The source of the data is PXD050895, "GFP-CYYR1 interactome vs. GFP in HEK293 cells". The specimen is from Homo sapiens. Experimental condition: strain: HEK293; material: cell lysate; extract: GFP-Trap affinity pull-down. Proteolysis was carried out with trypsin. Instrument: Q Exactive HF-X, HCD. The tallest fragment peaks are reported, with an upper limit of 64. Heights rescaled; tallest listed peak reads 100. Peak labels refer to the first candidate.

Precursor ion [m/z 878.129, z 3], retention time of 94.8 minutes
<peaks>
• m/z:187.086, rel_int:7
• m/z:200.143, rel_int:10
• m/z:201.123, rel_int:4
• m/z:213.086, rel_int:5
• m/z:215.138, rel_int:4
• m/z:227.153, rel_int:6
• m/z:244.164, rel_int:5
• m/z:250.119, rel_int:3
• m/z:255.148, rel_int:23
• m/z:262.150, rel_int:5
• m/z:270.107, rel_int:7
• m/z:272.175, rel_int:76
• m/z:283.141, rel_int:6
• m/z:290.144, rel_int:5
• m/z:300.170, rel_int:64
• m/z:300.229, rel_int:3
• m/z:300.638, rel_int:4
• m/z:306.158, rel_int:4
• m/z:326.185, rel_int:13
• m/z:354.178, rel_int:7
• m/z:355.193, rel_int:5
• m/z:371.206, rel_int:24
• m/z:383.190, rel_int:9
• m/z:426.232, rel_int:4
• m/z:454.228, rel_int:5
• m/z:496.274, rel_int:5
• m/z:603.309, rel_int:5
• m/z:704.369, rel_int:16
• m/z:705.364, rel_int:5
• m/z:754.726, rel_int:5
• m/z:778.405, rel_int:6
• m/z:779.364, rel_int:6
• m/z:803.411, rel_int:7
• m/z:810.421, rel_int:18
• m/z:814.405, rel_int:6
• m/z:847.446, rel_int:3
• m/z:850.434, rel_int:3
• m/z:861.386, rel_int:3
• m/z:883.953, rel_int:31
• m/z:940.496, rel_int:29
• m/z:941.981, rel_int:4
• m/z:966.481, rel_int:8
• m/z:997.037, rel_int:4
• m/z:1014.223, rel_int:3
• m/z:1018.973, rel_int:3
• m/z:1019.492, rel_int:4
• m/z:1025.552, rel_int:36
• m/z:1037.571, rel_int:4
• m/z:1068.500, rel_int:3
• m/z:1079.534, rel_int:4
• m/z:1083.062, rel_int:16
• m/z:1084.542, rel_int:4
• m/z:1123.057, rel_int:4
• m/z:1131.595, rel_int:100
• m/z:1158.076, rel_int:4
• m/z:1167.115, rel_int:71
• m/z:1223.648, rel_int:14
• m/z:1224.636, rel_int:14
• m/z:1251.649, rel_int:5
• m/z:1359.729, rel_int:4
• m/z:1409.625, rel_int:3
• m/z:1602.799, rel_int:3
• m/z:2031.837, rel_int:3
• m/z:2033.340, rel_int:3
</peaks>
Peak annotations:
ion	m/z
y(2)	290.144
y(5)	603.309
y(7)	803.411
y(8)	966.481
y(11)	1251.649
y(14)(2+)	810.421
y(15)(2+)	883.953
y(16)(2+)	940.496
y(17)(2+)	997.037
y(18)(2+)	1025.552
y(19)(2+)	1083.062
y(20)(2+)	1131.595
y(20)(3+)	754.726
y(21)(2+)	1167.115
y(21)(3+)	778.405
y(22)(2+)	1223.648
b(2)	300.170
b(3)	371.206
y(14)-NH3	1602.799
a(2)	272.175
int. VT	201.123
int. PD	213.086
int. TL	215.138
int. PDG	270.107
int. PDGL	383.190
int. PDGLI	496.274
Assignment: WLAPDGLIFPDRATLYVTAIEDR, probability 99%
Modifications: none; Chemical formula: C122H186N30O35; Taxon: Homo sapiens; Measured neutral mass: 2631.365 Da; Order not shown by the fragments: P10-R12, A13-L15, V17-T18, A19-E21, D22-R23